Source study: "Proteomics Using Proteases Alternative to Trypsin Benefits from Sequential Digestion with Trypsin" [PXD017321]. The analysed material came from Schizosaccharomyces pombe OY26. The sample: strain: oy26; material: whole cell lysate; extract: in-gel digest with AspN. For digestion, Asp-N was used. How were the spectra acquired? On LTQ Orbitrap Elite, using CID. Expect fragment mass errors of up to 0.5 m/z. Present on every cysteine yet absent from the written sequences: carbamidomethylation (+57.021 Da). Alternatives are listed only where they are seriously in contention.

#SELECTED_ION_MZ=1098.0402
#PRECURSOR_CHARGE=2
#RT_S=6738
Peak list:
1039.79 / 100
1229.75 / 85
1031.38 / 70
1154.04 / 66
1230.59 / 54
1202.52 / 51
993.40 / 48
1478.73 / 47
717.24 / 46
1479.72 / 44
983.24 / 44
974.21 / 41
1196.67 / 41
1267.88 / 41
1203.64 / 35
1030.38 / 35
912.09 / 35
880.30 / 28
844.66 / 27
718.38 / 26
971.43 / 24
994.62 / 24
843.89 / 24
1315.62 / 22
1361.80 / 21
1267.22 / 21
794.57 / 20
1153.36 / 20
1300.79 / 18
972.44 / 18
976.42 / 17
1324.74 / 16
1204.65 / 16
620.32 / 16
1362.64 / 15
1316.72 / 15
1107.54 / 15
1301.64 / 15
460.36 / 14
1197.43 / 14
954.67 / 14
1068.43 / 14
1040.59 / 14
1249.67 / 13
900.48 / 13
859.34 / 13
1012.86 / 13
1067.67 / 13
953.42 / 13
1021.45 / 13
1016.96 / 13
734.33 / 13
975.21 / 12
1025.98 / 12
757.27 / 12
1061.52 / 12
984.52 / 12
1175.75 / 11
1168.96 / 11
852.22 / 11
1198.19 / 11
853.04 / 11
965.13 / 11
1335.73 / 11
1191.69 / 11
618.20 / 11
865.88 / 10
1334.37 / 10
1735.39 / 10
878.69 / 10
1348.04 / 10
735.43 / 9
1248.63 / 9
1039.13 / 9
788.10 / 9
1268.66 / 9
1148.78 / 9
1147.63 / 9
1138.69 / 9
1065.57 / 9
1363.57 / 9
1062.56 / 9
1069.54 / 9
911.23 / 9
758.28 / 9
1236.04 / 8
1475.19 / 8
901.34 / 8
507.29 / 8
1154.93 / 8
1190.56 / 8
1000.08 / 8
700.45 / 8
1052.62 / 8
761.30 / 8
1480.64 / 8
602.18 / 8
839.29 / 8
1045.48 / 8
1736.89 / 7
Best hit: DEEPFVYINPDDTSIKTIV [confident]
Modifications: none | Calculated monoisotopic mass: 2194.0681 Da | Precursor error: -1.0 ppm | Share of listed intensity explained: 22% | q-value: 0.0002 | Protein: Multisite-specific tRNA:(cytosine-C(5))-methyltransferase trm4b (trm4b, O13935) | Position in protein: 480-498 | Measured neutral mass: 2194.066 Da | Residues the ladder does not order: D1-F5, P10-D12, T13-I15, K16-V19
Assigned peaks: y4 at 460.36, y7 at 761.30, y11 at 1202.52, y11^2 at 602.18, y12 at 1315.62, y13 at 1478.73, b5 at 618.20, b6 at 717.24, b7 at 880.30, b8 at 993.40, b9 at 1107.54, a7 at 852.22, b6 iso1 at 718.38, y11 iso1 at 1203.64, y12 iso1 at 1316.72, y13 iso1 at 1479.72